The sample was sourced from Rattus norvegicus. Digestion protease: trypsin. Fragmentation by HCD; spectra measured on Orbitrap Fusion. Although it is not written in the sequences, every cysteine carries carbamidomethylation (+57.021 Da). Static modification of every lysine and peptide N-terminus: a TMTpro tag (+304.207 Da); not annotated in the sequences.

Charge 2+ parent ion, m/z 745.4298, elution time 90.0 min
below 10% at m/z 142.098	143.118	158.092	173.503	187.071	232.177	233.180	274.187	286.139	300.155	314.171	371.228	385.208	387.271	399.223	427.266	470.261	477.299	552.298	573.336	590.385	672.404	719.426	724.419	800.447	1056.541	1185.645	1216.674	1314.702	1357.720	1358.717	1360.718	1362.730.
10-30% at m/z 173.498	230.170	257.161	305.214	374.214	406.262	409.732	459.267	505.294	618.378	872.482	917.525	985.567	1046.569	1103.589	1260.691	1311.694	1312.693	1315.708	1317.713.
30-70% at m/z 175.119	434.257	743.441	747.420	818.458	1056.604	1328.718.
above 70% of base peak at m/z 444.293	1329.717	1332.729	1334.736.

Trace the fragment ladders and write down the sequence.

Charge 2+ and m/z 745.4298 put the neutral mass of the precursor at 1488.845 Da.

y series, C-terminal end first, starting from the mass of water plus a proton (19.018):
y1 175.119: +156.101 = R
y2 274.187: +99.068 = V
y3 387.271: +113.084 = L/I
y4 444.293: +57.022 = G
y5 573.336: +129.043 = E
y6 672.404: +99.068 = V
y7 743.441: +71.037 = A
y8 872.482: +129.041 = E
y9 985.567: +113.085 = L/I
y10 1056.604: +71.037 = A
Going from the last y ion to the whole peptide (MH+): 433.25 = E with the terminal +304.21

b series read N-terminus first; origin at a proton (1.007):
b1 434.257: +433.250 = E with the terminal +304.21
b2 505.294: +71.037 = A
b3 618.378: +113.084 = L/I
b4 747.420: +129.042 = E
b5 818.458: +71.038 = A
b6 917.525: +99.067 = V
b7 1046.569: +129.044 = E
b8 1103.589: +57.020 = G
b9 1216.674: +113.085 = L/I
Delta mass, final b ion to full peptide (MH+ minus water): 255.17 = a mass that would fit R + V

Matched peptide: EALEAVEGLVR. Calculated mass: 1488.847 Da. The masses do not tell L from I, so that choice is not read from the ladders.

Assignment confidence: 99%
Annotation: 175.119 = y1+, 274.187 = y2+, 387.271 = y3+, 444.293 = y4+, 573.336 = y5+, 672.404 = y6+, 743.441 = y7+, 872.482 = y8+, 985.567 = y9+, 1056.604 = y10+, 434.257 = b1+, 505.294 = b2+, 618.378 = b3+, 747.420 = b4+, 818.458 = b5+, 917.525 = b6+, 1046.569 = b7+, 1103.589 = b8+, 1216.674 = b9+, 158.092 = y1-NH3+, 257.161 = y2-NH3+, 427.266 = y4-NH3+, 800.447 = b5-H2O+, 406.262 = a1+, 477.299 = a2+, 590.385 = a3+, 719.426 = a4+, 187.071 = internal EG, 286.139 = internal VEG, 300.155 = internal EAV, 314.171 = internal ALE, 385.208 = internal ALEA, 399.223 = internal VEGL, 305.214 = whole tag